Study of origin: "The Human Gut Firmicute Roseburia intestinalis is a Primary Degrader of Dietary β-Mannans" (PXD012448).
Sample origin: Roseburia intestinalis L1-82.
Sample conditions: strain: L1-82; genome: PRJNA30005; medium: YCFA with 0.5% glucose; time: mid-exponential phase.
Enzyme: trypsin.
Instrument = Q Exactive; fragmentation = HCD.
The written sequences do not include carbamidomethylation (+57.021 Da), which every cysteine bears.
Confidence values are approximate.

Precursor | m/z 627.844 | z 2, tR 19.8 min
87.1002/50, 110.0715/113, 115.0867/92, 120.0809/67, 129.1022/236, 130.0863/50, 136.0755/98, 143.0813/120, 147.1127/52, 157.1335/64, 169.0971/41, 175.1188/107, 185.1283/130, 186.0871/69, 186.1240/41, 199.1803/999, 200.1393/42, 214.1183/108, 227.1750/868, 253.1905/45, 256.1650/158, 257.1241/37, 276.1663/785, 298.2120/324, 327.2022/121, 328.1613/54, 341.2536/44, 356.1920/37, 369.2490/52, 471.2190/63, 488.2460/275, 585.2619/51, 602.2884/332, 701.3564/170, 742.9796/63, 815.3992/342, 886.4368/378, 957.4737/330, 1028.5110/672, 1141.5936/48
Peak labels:
m/z 115.0867: int(AA-CO)
m/z 143.0813: int(AA)
m/z 157.1335: int(LA-CO)
m/z 175.1188: y1
m/z 185.1283: int(LA)
m/z 186.0871: int(AN)
m/z 186.1240: int(NV-CO)
m/z 199.1803: a2
m/z 214.1183: int(NV)
m/z 227.1750: b2
m/z 256.1650: int(LAA)
m/z 257.1241: int(AAN)
m/z 276.1663: y2
m/z 298.2120: b3
m/z 327.2022: int(LAAA)
m/z 328.1613: int(NVN)
m/z 341.2536: a4
m/z 356.1920: int(AANV)
m/z 369.2490: b4
m/z 471.2190: y4-NH3
m/z 488.2460: y4
m/z 585.2619: y5-NH3
m/z 602.2884: y5
m/z 701.3564: y6
m/z 815.3992: y7
m/z 886.4368: y8
m/z 957.4737: y9
m/z 1028.5110: y10
m/z 1141.5936: y11
Top hit: ILAAANVNPDTR (confidence 99%)
Elemental formula: C53H91N17O18
Calculated mass: 1253.6728 Da
Share of listed intensity explained: 89%
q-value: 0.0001
Protein match: Small ribosomal subunit protein uS13 (rpsM, C7GCX8)
Residues: 39-50
Protein's organism: Roseburia intestinalis
Measured neutral mass: 1253.673 Da
Stretches of unproven order: P9-D10